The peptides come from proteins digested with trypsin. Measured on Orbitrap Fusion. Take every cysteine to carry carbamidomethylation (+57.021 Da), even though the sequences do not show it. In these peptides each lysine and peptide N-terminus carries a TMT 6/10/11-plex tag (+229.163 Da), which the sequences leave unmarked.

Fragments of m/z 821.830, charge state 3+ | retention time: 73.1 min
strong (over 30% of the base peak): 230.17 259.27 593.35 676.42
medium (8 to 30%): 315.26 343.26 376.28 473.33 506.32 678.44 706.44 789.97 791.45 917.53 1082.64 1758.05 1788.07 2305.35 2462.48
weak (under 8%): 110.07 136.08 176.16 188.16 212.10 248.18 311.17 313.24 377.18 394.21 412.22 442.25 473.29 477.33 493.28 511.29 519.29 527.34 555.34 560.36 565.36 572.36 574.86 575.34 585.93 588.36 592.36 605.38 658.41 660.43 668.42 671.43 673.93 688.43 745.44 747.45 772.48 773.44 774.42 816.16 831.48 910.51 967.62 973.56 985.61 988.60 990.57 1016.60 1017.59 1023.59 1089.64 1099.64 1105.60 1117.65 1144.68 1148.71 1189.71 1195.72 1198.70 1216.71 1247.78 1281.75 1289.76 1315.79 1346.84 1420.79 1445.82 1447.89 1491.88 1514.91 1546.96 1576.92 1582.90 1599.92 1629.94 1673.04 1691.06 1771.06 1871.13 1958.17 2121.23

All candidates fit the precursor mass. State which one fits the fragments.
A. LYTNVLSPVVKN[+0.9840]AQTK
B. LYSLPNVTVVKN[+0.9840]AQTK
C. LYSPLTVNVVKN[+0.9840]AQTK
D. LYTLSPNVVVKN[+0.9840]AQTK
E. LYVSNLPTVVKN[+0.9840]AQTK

Candidate B. Tally of matched b and y ions: 19 for A, 27 for B, 21 for C, 19 for D and 21 for E.

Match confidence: 0.99
Assigned peaks: imm Y = 136.08; internal PN = 212.10; tag ion = 230.17; internal PNV = 311.17; a1+ = 315.26; b1+ = 343.26; y1+ = 376.28; internal SLPN = 412.22; internal KN[+0.9840] = 473.29; y2+ = 477.33; b2+ = 506.32; internal PNVTV = 511.29; a3+ = 565.36; internal VKN[+0.9840] = 572.36; y6++ = 574.86; b3-H2O+ = 575.34; y3-NH3+ = 588.36; b3+ = 593.35; y3+ = 605.38; y4-H2O+ = 658.41; internal VVKN[+0.9840] = 671.43; y8++ = 673.93; y4+ = 676.42; a4+ = 678.44; b4-H2O+ = 688.43; b4+ = 706.44; y5-H2O+ = 773.44; y5-NH3+ = 774.42; y5+ = 791.45; precursor-NH3+++ = 816.16; b6+ = 917.53; a7+ = 988.60; b7+ = 1016.60; b8-H2O+ = 1099.64; b8+ = 1117.65; y6+ = 1148.71; b9-H2O+ = 1198.70; b9+ = 1216.71; y7+ = 1247.78; b10+ = 1315.79; y8+ = 1346.84; y9+ = 1447.89; y10+ = 1546.96; b11+ = 1673.04; y12+ = 1758.05; b12-NH3+ = 1771.06; b12+ = 1788.07; y13+ = 1871.13; y14+ = 1958.17; y15+ = 2121.23